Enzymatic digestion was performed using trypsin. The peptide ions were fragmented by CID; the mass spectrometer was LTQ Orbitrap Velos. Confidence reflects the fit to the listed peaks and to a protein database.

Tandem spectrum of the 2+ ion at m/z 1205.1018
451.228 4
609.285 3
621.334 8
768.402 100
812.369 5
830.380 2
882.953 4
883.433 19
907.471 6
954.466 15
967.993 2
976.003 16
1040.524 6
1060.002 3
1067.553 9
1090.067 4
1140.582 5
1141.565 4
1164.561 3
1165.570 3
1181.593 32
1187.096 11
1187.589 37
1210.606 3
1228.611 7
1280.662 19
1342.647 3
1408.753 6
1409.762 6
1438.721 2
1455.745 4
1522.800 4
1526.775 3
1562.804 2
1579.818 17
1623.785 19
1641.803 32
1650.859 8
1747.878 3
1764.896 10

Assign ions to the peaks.
  451.228 y3
  621.334 y5
  768.402 y6
  883.433 y7
  954.466 y8
  1067.553 y9
  1181.593 y10
  1280.662 y11
  1408.753 y12
  1522.800 y13
  1579.818 y14
  1650.859 y15
  1764.896 y16
  882.953 y16++
  976.003 y18++
  1040.524 y19++
  1090.067 y20++
  1140.582 y21++
  830.380 b8
  1228.611 b12
  1342.647 b13
  1455.745 b14
  1526.775 b15
  1641.803 b16
  1164.561 y10-NH3
  1562.804 y14-NH3
  1747.878 y16-NH3
  812.369 b8-H2O
  1210.606 b12-H2O
  1438.721 b14-NH3
  1623.785 b16-H2O
  1165.570 y10-NH3 13C
  1409.762 y12 13C

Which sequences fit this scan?
* ETVESVNAGNKVNLADFGIFER (prob. 99%)

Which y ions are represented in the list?
y3, y5, y6, y7, y8, y9, y10, y11, y12, y13, y14, y15, y16, y18, y19, y20 and y21.

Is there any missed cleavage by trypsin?
The chain stayed uncut after K11, which makes 1.

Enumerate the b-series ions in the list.
b8, b12, b13, b14, b15 and b16.